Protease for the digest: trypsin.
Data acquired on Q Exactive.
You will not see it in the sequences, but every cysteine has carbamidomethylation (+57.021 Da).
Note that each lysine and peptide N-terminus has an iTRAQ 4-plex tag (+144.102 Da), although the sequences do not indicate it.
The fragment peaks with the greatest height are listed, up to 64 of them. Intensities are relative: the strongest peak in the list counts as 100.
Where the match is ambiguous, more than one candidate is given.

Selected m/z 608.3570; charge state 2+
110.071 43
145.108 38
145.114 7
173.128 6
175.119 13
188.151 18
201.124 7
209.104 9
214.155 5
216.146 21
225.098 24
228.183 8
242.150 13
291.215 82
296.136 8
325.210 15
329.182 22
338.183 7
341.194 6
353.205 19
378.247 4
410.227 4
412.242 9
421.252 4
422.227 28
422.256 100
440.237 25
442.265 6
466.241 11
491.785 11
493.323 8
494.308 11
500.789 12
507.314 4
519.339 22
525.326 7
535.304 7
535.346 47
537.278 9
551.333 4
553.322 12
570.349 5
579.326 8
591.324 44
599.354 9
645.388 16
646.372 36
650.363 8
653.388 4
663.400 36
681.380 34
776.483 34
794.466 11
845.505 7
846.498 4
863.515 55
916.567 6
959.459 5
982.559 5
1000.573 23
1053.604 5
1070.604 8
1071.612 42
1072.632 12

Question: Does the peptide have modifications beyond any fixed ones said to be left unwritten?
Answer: No, there is none to report.

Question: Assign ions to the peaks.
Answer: 422.256 (y2); 291.215 (y1); 863.515 (y6); 110.071 (Imm-H); 145.108 (cleaved tag); 646.372 (y4-NH3); 663.400 (y4); 681.380 (b5); 776.483 (y5); 422.227 (b3-H2O); 440.237 (b3); 225.098 (int(HS)); 1000.573 (y7); 329.182 (int(SIQ)); 216.146 (b1); 353.205 (b2); 188.151 (a1); 645.388 (y4-H2O); 325.210 (a2); 242.150 (int(IQ)); 500.789 (y7 2+); 553.322 (b4); 466.241 (int(HSIQ)); 794.466 (b6); 491.785 (y7-H2O 2+); 412.242 (a3); 599.354 (parent-H2O 2+); 338.183 (int(HSI)); 525.326 (a4); 201.124 (int(SI)); 845.505 (y6-H2O); 173.128 (int(SI-CO)); 341.194 (b5 2+); 442.265 (int(SIQI)); 982.559 (y7-H2O); 214.155 (int(IQ-CO)); 653.388 (a5)

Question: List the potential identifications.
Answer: AHSIQIMK (prob. 99%)